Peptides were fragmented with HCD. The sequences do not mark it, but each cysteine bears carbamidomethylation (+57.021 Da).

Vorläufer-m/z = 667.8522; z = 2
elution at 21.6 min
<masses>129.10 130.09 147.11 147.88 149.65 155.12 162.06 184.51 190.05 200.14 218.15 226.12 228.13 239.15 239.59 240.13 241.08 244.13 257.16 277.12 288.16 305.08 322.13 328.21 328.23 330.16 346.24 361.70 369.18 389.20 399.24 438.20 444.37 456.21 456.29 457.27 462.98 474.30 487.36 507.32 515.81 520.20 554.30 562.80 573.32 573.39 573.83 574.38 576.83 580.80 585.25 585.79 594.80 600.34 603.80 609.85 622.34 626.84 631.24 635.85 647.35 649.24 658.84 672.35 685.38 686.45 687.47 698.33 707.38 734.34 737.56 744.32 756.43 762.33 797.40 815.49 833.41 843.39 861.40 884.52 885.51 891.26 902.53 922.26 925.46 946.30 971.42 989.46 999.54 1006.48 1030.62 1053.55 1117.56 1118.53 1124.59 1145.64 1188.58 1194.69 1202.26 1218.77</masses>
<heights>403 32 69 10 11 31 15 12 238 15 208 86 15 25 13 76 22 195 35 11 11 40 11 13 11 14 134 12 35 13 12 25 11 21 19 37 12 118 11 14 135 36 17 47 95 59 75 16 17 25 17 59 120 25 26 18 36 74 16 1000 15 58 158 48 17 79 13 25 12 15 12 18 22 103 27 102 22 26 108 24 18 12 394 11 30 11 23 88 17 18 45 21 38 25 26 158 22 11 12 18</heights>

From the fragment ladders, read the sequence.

Precursor at m/z 667.8522 and 2+, hence neutral mass 1333.690 Da.

y series, C-terminal end first, starting from the mass of water plus a proton (19.018):
y1 147.11: +128.09 = K
y2 218.15: +71.04 = A
y3 346.24: +128.09 = K
y4 474.30: +128.06 = Q
y6 686.45: +212.15 = a gap consistent with L/I + V
y7 815.49: +129.04 = E
y8 902.53: +87.04 = S
y9 1030.62: +128.09 = K
y10 1145.64: +115.02 = D
Spacing between the final y ion and MH+: 189.06 = M(+15.99) with the terminal +42.01

Reading the b ions from the N-terminus, with a proton (1.007) as the start:
b1 190.05: +189.04 = M(+15.99) with the terminal +42.01
b2 305.08: +115.03 = D
b4 520.20: +215.12 = a gap consistent with K + S
b6 762.33: +242.13 = a gap consistent with E + L/I, or K + N
b7 861.40: +99.07 = V
b8 989.46: +128.06 = Q
b9 1117.56: +128.10 = K
b10 1188.58: +71.02 = A
Delta mass, final b ion to full peptide (MH+ minus water): 128.11 = K

From b 762.33, y 686.45 and the neutral mass: 113.08 = L/I

The match is (ac)-M(ox)DKSELVQKAK (calculated mass 1333.691 Da). These steps cannot tell L from I.

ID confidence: very high, 99%
Labelled peaks: y1 147.11 | y2 218.15 | y3 346.24 | y4 474.30 | y6 686.45 | y7 815.49 | y8 902.53 | y9 1030.62 | y9++ 515.81 | y10 1145.64 | b1 190.05 | b2 305.08 | b4 520.20 | b6 762.33 | b7 861.40 | b8 989.46 | b9 1117.56 | b10 1188.58 | b10++ 594.80 | y1-H2O 129.10 | y1-NH3 130.09 | y2-H2O 200.14 | y3-H2O 328.23 | y4-H2O 456.29 | y4-NH3 457.27 | y8-H2O 884.52 | y8-NH3 885.51 | b2-CH4SO 241.08 | b3-CH4SO 369.18 | b4-CH4SO 456.21 | b5-H2O 631.24 | b6-CH4SO 698.33 | b6-H2O 744.32 | b7-CH4SO 797.40 | b7-H2O 843.39 | b8-CH4SO 925.46 | b9-CH4SO 1053.55 | b10-CH4SO 1124.59 | b10-H2O++ 585.79 | a1 162.06 | prec-CH4SO++ 635.85 | prec-H2O++ 658.84 | internal VQ 228.13 | internal DK 244.13 | internal QK 257.16 | internal SEL 330.16